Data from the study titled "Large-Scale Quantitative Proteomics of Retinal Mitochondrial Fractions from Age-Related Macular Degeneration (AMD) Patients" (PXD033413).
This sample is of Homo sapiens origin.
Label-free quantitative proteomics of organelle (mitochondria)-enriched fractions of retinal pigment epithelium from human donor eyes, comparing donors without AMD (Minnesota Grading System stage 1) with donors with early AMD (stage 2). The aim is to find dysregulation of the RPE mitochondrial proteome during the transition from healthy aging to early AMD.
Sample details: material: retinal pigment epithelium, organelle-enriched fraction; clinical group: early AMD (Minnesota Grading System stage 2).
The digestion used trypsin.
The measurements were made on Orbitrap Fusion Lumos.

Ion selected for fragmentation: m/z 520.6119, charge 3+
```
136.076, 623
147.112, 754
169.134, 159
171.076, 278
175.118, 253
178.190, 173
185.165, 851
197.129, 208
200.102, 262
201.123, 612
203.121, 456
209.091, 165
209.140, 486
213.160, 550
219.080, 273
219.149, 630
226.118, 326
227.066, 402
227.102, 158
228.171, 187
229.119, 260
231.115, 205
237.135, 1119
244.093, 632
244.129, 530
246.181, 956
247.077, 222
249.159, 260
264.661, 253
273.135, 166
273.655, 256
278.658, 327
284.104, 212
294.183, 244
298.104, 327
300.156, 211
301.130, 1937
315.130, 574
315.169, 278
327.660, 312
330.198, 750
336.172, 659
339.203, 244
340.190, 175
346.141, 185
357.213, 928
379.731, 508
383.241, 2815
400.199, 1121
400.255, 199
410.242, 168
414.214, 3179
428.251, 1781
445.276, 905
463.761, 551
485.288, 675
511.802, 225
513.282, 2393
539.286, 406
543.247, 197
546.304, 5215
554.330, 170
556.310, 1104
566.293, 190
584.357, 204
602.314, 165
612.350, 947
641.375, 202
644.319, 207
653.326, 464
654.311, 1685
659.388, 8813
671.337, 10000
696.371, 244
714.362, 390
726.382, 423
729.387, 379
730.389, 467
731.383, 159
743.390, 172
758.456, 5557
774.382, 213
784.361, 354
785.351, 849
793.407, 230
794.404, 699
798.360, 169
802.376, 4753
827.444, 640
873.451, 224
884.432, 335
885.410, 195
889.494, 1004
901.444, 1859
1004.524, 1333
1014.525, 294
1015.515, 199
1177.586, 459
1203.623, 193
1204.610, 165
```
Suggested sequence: KDIAQDMVLYHVK
Confidence: near certain, 99%
PTMs: none | Monoisotopic mass: 1558.8177 Da | Protein: Rod cGMP-specific 3',5'-cyclic phosphodiesterase subunit beta (PDE6B, P35913) | Organism: Homo sapiens
Annotation:
y1 147.112
y2 246.181
y3 383.241
y4 546.304
y4++ 273.655
y5 659.388
y5++ 330.198
y6 758.456
y6++ 379.731
y7 889.494
y8 1004.524
y10 1203.623
y10++ 602.314
b2 244.129
b3 357.213
b4 428.251
b5 556.310
b5++ 278.658
b6 671.337
b6++ 336.172
b7 802.376
b8 901.444
b9 1014.525
b10 1177.586
y2-H2O 228.171
b2-H2O 226.118
b2-NH3 227.102
b3-H2O 339.203
b3-NH3 340.190
b4-H2O 410.242
b5-NH3 539.286
b6-H2O 653.326
b6-NH3 654.311
b6-NH3++ 327.660
b7-H2O 784.361
b7-NH3 785.351
a7 774.382
a8 873.451
AQ internal 200.102
DI-CO internal 201.123
MV-CO internal 203.121
HV-CO internal 209.140
DM-CO internal 219.080
DI internal 229.119
MV internal 231.115
HV internal 237.135
QD internal 244.093
DM internal 247.077
YH-CO internal 273.135
DIA internal 300.156
YH internal 301.130
AQD internal 315.130
DMV internal 346.141
YHV internal 400.199
LYH internal 414.214
VLYH internal 513.282
imm(Y) 136.076
Probable second peptide in the scan: VLLC(cam)GPVGPK, charge 2, m/z 520.30; its peaks: b2 213.160, y4 400.255, y6 554.330, y7 714.362, y8 827.444